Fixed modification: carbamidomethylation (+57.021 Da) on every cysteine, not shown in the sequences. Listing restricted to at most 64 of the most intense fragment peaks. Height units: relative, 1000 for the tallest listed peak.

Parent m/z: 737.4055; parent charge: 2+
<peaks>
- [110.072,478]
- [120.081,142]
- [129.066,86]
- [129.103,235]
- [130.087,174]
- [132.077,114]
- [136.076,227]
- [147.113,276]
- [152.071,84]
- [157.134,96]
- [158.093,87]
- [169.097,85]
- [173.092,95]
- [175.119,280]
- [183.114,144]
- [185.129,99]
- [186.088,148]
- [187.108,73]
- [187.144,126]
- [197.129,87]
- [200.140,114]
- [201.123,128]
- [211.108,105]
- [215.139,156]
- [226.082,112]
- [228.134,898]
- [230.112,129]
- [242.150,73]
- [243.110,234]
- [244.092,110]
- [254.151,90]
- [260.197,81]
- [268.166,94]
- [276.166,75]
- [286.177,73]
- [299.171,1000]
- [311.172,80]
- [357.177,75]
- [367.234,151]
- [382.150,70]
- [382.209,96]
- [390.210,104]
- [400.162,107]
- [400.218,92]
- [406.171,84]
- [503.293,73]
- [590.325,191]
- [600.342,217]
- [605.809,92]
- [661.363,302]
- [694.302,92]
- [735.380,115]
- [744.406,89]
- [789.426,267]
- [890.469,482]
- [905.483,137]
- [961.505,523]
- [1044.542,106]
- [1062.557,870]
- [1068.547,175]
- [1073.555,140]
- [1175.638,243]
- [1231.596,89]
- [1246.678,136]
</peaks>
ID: LNALTATQASINTR
Probability correct: 99%
Modified residues: none | Elemental formula: C61H108N20O22 | Precursor error: +1.2 ppm | Cleavages seen: 12 of 13 | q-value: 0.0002 | Protein: EGF-like domain-containing protein (kola-3, H2KYC9) | Location: 160-173 | Protein's organism: Caenorhabditis elegans | Neutral mass: 1472.796 Da | Order taken from the database: L1-N2
Explained peaks: internal AL-CO at 157.13, y1-NH3 at 158.09, internal TA at 173.09, y1 at 175.12, internal SI-H2O at 183.11, internal AL at 185.13, internal NA at 186.09, internal LT-CO at 187.14, internal LT-H2O at 197.13, a2 at 200.14, internal SI at 201.12, b2-NH3 at 211.11, internal LT at 215.14, b2 at 228.13, internal TQ at 230.11, internal ALT-H2O at 268.17, y2 at 276.17, internal ALT at 286.18, b3 at 299.17, y3 at 390.21, internal NALT at 400.22, y4 at 503.29, y5 at 590.33, y6 at 661.36, y7 at 789.43, y8 at 890.47, y9 at 961.51, y10-H2O at 1044.54, y10 at 1062.56, y11 at 1175.64, y12 at 1246.68

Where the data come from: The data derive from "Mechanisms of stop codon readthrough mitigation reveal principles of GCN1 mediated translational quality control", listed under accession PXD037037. The study's record names Caenorhabditis elegans and Homo sapiens. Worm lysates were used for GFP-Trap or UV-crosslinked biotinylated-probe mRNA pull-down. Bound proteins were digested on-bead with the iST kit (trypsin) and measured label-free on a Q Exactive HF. Enzyme: trypsin. Which instrument and fragmentation? Q Exactive HF and HCD.